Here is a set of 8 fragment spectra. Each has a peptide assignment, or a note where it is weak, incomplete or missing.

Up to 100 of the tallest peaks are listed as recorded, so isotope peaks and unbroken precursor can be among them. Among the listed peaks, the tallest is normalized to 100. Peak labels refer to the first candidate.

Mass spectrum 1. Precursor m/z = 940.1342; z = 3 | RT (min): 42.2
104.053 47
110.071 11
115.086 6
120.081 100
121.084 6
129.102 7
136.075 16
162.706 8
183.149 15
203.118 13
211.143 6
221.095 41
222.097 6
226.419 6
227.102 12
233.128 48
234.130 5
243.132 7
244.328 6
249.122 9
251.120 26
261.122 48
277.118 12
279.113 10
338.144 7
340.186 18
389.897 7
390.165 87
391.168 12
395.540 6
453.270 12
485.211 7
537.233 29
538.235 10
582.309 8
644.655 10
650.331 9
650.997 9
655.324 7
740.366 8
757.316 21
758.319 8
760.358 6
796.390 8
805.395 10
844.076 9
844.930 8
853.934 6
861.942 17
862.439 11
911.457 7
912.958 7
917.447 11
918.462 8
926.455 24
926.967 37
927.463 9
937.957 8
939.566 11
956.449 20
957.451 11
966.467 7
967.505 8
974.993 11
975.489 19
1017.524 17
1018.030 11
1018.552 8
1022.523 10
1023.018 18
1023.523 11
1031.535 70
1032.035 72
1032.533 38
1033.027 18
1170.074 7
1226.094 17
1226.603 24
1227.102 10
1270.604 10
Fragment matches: y(2) +MA at 221.095 | y(6) at 757.316 | b(3) +EAH at 338.144 | b(4) +F at 485.211 | b(6) +VR at 740.366 | b(8) +TN[Deamidated] at 956.449 | b(11) +GKE at 1270.604 | b(14)^2+ +PEL at 805.395 | b(15)^2+ +L at 861.942 | b(16)^2+ +E at 926.455 | b(17)^2+ +P at 974.993 | b(18)^2+ +I at 1031.535 | b(21)^2+ +PYE at 1226.094 | b(14)-H2O^2+ at 796.390 | b(16)-H2O^2+ at 917.447 | b(17)-NH3^2+ at 966.467 | b(18)-H2O^2+ at 1022.523 | b(18)-NH3^2+ at 1023.018 | internal-PI-CO at 183.149 | internal-PI at 211.143 | internal-EP at 227.102 | internal-PY-CO at 233.128 | internal-EL at 243.132 | internal-EF-CO at 249.122 | internal-FM-CO at 251.120 | internal-PY at 261.122 | internal-EF at 277.118 | internal-FM at 279.113 | internal-PEL at 340.186 | internal-PYE at 390.165 | internal-PELL at 453.270 | internal-PYEF at 537.233 | internal-PELLE at 582.309 | imm(M) at 104.053 | imm(H) at 110.071 | imm(F) at 120.081 | imm(Y) at 136.075 | imm(F) isotope at 121.084 | y(2) isotope at 222.097 | internal-PY-CO isotope at 234.130 | internal-PYE isotope at 391.168 | internal-PYEF isotope at 538.235 | y(6) isotope at 758.319 | b(15)^2+ isotope at 862.439 | b(8) isotope at 957.451 | b(17)^2+ isotope at 975.489 | b(18)-NH3^2+ isotope at 1023.523 | b(18)^2+ isotope at 1032.035 | b(18)^2+ 2nd isotope at 1032.533 | b(18)^2+ 3rd isotope at 1033.027 | b(21)^2+ isotope at 1226.603 | b(21)^2+ 2nd isotope at 1227.102
Peptide: EAHFVRTN[Deamidated]GKEPELLEPIPYEFMA
Estimated probability: 85%
Also possible: other, 15%
Error: +4.4 ppm; Share of listed intensity explained: 81%; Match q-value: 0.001; Precursor neutral mass: 2817.381 Da

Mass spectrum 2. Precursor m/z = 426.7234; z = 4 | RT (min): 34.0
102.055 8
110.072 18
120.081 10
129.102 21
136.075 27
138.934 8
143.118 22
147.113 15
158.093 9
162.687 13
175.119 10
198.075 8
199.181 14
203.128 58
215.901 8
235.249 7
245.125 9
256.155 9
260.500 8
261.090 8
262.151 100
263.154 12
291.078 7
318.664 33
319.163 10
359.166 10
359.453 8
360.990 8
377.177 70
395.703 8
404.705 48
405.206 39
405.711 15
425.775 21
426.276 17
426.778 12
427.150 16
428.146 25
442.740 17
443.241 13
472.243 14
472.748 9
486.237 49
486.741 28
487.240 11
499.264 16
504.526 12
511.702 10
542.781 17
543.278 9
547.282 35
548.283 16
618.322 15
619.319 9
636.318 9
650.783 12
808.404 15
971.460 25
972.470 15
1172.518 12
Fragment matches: y(1) +R at 175.119 | y(2) +S at 262.151 | y(3) +D at 377.177 | y(5) +GL at 547.282 | y(6) +A at 618.322 | b(8) at 808.404 | b(8)^2+ at 404.705 | b(9) +Y at 971.460 | b(9)^2+ at 486.237 | b(10)^2+ +I at 542.781 | y(1)-NH3 at 158.093 | y(2)-NH3 at 245.125 | y(3)-H2O at 359.166 | b(8)-H2O^2+ at 395.703 | internal-RIDY at 548.283 | imm(H) at 110.072 | imm(Y) at 136.075 | y(2) isotope at 263.154 | b(8)^2+ isotope at 405.206 | b(8)^2+ 2nd isotope at 405.711 | b(9)^2+ isotope at 486.741 | b(9)^2+ 2nd isotope at 487.240 | b(10)^2+ isotope at 543.278 | b(9) isotope at 972.470
Peptide: ATHGGRIDYIAGLDSR picked at isotope +2
Estimated probability: 90%
Also possible: none
Share of listed intensity explained: 55%; Precursor neutral mass: 1702.864 Da (M+2 peak)

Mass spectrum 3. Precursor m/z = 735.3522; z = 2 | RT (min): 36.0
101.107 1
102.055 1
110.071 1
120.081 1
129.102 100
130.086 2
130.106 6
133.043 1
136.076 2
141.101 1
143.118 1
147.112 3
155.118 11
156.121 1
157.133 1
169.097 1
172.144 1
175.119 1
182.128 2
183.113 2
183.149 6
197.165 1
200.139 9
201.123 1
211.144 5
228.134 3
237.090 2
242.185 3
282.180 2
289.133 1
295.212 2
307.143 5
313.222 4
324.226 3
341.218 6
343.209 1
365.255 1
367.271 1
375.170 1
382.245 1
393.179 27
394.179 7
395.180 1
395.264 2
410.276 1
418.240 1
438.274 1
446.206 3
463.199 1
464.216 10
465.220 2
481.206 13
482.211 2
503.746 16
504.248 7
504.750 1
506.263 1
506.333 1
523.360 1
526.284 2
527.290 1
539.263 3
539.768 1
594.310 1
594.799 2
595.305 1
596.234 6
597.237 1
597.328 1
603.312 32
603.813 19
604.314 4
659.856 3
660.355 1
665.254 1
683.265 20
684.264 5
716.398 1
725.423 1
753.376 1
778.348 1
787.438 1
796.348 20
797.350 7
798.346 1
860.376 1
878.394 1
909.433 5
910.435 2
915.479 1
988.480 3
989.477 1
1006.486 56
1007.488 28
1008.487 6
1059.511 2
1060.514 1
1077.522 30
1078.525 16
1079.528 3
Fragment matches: y(1) +K at 147.112 | y(2) +C[Carbamidomethyl] at 307.143 | y(4) +SS at 481.206 | y(5) +D at 596.234 | y(6) +S at 683.265 | y(7) +L at 796.348 | y(8) +I at 909.433 | y(9) +P at 1006.486 | y(9)^2+ at 503.746 | y(10) +A at 1077.522 | y(10)^2+ at 539.263 | y(11)^2+ +K at 603.312 | y(12)^2+ +L at 659.856 | b(3) +C[Trioxidation]LK at 393.179 | b(4) +A at 464.216 | b(7) +PIL at 787.438 | y(1)-H2O at 129.102 | y(1)-NH3 at 130.086 | y(2)-H2O at 289.133 | y(4)-H2O at 463.199 | y(6)-H2O at 665.254 | y(9)-H2O at 988.480 | y(11)-H2O^2+ at 594.310 | y(11)-NH3^2+ at 594.799 | b(3)-H2O at 375.170 | b(4)-H2O at 446.206 | a(2) at 237.090 | internal-AP-CO at 141.101 | internal-AP at 169.097 | internal-KA-CO at 172.144 | internal-LS-H2O at 183.113 | internal-PI-CO at 183.149 | internal-KA at 200.139 | internal-LS at 201.123 | internal-PI at 211.144 | internal-LK at 242.185 | internal-API at 282.180 | internal-LKA at 313.222 | internal-PIL at 324.226 | internal-APIL at 395.264 | internal-LKAP at 410.276 | internal-PILSD at 526.284 | imm(K) at 101.107 | imm(C(cam)) at 133.043 | y(1)-H2O isotope at 130.106 | b(3) isotope at 394.179 | b(3) 2nd isotope at 395.180 | b(4) isotope at 465.220 | y(4) isotope at 482.211 | y(9)^2+ isotope at 504.248 | y(9)^2+ 2nd isotope at 504.750 | internal-PILSD isotope at 527.290 | y(10)^2+ isotope at 539.768 | y(11)-NH3^2+ isotope at 595.305 | y(5) isotope at 597.237 | y(11)^2+ isotope at 603.813 | y(11)^2+ 2nd isotope at 604.314 | y(12)^2+ isotope at 660.355 | y(6) isotope at 684.264 | y(7) isotope at 797.350 | y(7) 2nd isotope at 798.346 | y(8) isotope at 910.435 | y(9)-H2O isotope at 989.477 | y(9) isotope at 1007.488 | y(9) 2nd isotope at 1008.487 | y(10) isotope at 1078.525 | y(10) 2nd isotope at 1079.528
Peptide: C[Trioxidation]LKAPILSDSSC[Carbamidomethyl]K
Estimated probability: 90%
Also possible: none
Error: -0.2 ppm; Share of listed intensity explained: 91%; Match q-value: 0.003; Precursor neutral mass: 1468.690 Da

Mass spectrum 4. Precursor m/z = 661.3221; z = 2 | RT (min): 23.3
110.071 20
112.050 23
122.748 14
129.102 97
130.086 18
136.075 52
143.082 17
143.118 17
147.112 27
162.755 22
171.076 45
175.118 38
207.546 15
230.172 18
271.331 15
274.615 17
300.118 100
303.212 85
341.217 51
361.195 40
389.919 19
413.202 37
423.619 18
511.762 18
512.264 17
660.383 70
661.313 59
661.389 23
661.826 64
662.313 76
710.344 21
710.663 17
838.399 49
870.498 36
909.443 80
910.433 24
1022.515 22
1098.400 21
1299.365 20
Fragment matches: y(1) +R at 175.118 | y(2) +K at 303.212 | y(5) +EYD at 710.344 | y(6) +Q at 838.399 | y(7) +A at 909.443 | y(8) +L at 1022.515 | y(8)^2+ at 511.762 | b(2) +[Delta:H(2)C(2)]-SG at 171.076 | b(3) +E at 300.118 | b(4) +L at 413.202 | a(2) at 143.082 | imm(Y) at 136.075 | y(8)^2+ isotope at 512.264
Peptide: [Delta:H(2)C(2)]-SGELAQEYDKR
Estimated probability: 80%
Also possible: other, 20%
Precursor neutral mass: 1320.630 Da

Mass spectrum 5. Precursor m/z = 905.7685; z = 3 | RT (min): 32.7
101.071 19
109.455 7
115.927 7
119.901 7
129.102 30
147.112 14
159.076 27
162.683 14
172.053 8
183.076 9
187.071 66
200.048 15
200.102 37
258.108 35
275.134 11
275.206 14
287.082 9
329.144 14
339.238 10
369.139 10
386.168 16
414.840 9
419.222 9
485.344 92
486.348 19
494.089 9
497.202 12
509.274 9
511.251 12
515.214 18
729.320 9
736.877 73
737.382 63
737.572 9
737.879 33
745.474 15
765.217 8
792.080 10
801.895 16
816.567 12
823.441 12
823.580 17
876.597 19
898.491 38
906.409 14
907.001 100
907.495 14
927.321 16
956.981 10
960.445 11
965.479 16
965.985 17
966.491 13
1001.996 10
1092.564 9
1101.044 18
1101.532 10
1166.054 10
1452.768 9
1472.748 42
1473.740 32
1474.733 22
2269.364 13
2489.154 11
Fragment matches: y(1) +K at 147.112 | y(2) +K at 275.206 | y(4) +PL at 485.344 | y(14) at 1472.748 | y(14)^2+ at 736.877 | y(19)^2+ at 965.479 | y(22)^2+ +AEA at 1101.044 | b(2) +DA at 187.071 | b(3) +A at 258.108 | b(4) +Q at 386.168 | b(5) +E at 515.214 | y(1)-H2O at 129.102 | y(19)-NH3^2+ at 956.981 | b(4)-NH3 at 369.139 | b(5)-H2O at 497.202 | a(2) at 159.076 | internal-AQ at 200.102 | internal-AQE at 329.144 | internal-PLK at 339.238 | imm(Q) at 101.071 | y(4) isotope at 486.348 | y(14)^2+ isotope at 737.382 | y(14)^2+ 2nd isotope at 737.879 | y(19)^2+ isotope at 965.985 | y(19)^2+ 2nd isotope at 966.491 | y(14) isotope at 1473.740 | y(14) 2nd isotope at 1474.733
Peptide: DAAQEAEAGTGLEPGSNSGQC[Propionamide]SVPLKK
Estimated probability: 35%
Also possible: other, 65%
Precursor neutral mass: 2714.284 Da

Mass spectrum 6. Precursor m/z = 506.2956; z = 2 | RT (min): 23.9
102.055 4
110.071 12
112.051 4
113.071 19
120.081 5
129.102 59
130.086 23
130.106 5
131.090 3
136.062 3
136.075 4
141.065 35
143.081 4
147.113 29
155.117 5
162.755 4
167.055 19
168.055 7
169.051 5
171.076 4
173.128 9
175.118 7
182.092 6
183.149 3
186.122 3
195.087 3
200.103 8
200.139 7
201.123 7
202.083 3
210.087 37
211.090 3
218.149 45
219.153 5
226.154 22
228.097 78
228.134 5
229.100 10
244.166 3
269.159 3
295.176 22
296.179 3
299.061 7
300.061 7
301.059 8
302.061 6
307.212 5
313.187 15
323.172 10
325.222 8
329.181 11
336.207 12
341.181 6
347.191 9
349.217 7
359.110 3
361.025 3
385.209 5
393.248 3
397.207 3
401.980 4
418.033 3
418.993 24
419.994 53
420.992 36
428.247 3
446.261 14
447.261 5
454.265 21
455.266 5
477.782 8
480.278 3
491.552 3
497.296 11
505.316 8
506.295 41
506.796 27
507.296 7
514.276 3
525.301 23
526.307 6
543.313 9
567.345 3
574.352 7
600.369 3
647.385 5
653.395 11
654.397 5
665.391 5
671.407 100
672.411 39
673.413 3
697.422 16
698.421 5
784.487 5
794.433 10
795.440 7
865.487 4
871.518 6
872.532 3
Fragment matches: y(1) +K at 147.113 | y(2) +A at 218.149 | y(3) +E at 347.191 | y(4) +V at 446.261 | y(5) +K at 574.352 | y(6) +P at 671.407 | y(6)^2+ at 336.207 | y(7) +L at 784.487 | y(8) +S at 871.518 | b(2) +[Delta:H(2)C(2)]-GG at 141.065 | b(3) +S at 228.097 | b(4) +L at 341.181 | b(7) +PKV at 665.391 | b(8) +E at 794.433 | y(1)-H2O at 129.102 | y(1)-NH3 at 130.086 | y(2)-H2O at 200.139 | y(2)-NH3 at 201.123 | y(3)-H2O at 329.181 | y(4)-H2O at 428.247 | y(6)-H2O at 653.395 | b(3)-H2O at 210.087 | b(4)-H2O at 323.172 | b(7)-H2O at 647.385 | a(2) at 113.071 | a(3) at 200.103 | a(4) at 313.187 | precursor^2+ at 506.295 | internal-PK at 226.154 | internal-PKV at 325.222 | internal-PKVE at 454.265 | internal-PKVEA at 525.301 | imm(E) at 102.055 | y(1)-H2O isotope at 130.106 | y(1)-NH3 isotope at 131.090 | b(3)-H2O isotope at 211.090 | y(2) isotope at 219.153 | b(3) isotope at 229.100 | y(4) isotope at 447.261 | internal-PKVE isotope at 455.266 | precursor^2+ isotope at 506.796 | precursor^2+ 2nd isotope at 507.296 | internal-PKVEA isotope at 526.307 | y(6)-H2O isotope at 654.397 | y(6) isotope at 672.411 | y(6) 2nd isotope at 673.413 | b(8) isotope at 795.440
Peptide: [Delta:H(2)C(2)]-GGSLPKVEAK
Estimated probability: 80%
Also possible: other, 20%
Precursor neutral mass: 1010.577 Da

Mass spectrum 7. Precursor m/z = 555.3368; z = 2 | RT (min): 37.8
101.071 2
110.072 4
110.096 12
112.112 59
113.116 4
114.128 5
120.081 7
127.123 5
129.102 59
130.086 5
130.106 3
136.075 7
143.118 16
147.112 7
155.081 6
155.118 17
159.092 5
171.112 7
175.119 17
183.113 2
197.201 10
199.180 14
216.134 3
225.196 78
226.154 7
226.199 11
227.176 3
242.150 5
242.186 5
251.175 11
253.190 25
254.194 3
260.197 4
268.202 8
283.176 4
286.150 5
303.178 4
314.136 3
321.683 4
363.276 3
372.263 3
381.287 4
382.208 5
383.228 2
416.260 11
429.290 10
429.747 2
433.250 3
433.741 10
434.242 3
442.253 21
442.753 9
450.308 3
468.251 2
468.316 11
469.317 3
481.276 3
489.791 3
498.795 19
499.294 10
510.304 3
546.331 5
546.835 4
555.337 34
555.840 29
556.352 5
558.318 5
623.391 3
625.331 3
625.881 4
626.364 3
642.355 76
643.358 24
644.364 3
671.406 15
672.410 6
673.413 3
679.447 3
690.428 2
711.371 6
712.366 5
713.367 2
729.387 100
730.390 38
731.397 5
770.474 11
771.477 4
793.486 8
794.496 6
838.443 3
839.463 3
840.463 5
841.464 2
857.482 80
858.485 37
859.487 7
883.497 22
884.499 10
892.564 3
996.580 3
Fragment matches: -
Peptide: unknown
Precursor neutral mass: 1108.659 Da

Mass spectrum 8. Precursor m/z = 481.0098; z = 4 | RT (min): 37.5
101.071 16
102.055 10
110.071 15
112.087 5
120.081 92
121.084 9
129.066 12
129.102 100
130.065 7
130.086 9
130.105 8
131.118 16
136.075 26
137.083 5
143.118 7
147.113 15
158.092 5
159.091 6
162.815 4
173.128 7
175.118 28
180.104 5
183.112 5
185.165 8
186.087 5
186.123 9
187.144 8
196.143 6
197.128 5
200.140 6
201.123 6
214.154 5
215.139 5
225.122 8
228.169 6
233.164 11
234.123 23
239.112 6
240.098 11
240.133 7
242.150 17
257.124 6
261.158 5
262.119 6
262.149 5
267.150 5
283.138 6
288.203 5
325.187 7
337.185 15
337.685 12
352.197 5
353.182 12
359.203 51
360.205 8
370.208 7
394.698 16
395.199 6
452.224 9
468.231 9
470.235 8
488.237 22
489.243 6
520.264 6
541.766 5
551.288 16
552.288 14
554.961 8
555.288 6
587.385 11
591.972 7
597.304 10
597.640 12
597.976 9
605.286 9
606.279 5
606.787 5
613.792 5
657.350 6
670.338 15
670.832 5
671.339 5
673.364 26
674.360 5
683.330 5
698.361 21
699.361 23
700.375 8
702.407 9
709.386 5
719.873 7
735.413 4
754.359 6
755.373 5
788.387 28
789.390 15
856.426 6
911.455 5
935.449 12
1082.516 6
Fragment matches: y(1) +R at 175.118 | y(2) +S at 262.149 | y(3) +P at 359.203 | y(3)^2+ at 180.104 | y(4) +E at 488.237 | y(6) +GK at 673.364 | y(6)^2+ at 337.185 | y(6)^3+ at 225.122 | y(7) +N[Deamidated] at 788.387 | y(7)^2+ at 394.698 | y(8) +F at 935.449 | y(8)^2+ at 468.231 | y(9) +F at 1082.516 | y(9)^2+ at 541.766 | y(10)^2+ +E at 606.279 | y(11)^2+ +K at 670.338 | y(12)^2+ +V at 719.873 | b(2) +IQ at 242.150 | b(3) +Q at 370.208 | y(1)-NH3 at 158.092 | y(4)-H2O at 470.235 | b(3)-H2O at 352.197 | b(3)-NH3 at 353.182 | a(2) at 214.154 | imm(Q) at 101.071 | imm(E) at 102.055 | imm(R-NH3) at 112.087 | imm(F) at 120.081 | imm(F) isotope at 121.084 | y(6)^2+ isotope at 337.685 | y(3) isotope at 360.205 | y(7)^2+ isotope at 395.199 | y(4) isotope at 489.243 | y(7) isotope at 789.390
Peptide: IQQLVKEFFN[Deamidated]GKEPSR
Estimated probability: 99%
Also possible: none
Error: -0.2 ppm; Share of listed intensity explained: 44%; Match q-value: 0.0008; Precursor neutral mass: 1920.010 Da

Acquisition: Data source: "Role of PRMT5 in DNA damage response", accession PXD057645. The sample is from Homo sapiens. The sample: treatment: untreated. The peptides come from proteins digested with trypsin. Instrument: Orbitrap Exploris 240, HCD.